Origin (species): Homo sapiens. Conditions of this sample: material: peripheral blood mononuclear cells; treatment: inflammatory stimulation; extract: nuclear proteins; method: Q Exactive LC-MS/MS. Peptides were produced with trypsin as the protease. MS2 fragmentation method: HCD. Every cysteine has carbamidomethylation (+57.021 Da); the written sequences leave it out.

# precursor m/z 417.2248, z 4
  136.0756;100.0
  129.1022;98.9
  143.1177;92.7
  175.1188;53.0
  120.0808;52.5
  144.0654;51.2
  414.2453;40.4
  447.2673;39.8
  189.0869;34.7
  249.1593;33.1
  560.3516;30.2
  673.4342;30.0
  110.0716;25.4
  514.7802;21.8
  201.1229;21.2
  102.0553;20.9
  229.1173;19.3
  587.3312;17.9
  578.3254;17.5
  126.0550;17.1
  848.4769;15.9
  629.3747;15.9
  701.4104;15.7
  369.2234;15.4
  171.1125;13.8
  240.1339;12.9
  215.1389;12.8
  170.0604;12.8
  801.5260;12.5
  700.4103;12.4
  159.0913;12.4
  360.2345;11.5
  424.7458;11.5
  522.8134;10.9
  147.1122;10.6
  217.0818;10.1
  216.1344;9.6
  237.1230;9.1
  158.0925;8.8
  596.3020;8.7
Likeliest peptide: DTYIENEKLISGKR
Assignment confidence: confident, 99%
Lower-ranked matches: none
Elemental formula: C72H120N20O25; Theoretical neutral mass: 1664.8733 Da; Mass error: -2.0 ppm; Bond coverage: 9 of 13; Protein match: Dolichyl-diphosphooligosaccharide--protein glycosyltransferase subunit 1 (RPN1, P04843); Protein's organism: Homo sapiens; Order not shown by the fragments: D1-T2, Y3-I4, N6-E7, G12-K13
Assigned peaks: 175.1188 y1; 360.2345 y3; 447.2673 y4; 560.3516 y5; 673.4342 y6; 801.5260 y7; 522.8134 y9^2; 587.3312 y10^2; 217.0818 b2; 158.0925 y1-NH3; 578.3254 y10-H2O^2; 189.0869 a2; 102.0553 imm E; 136.0756 imm Y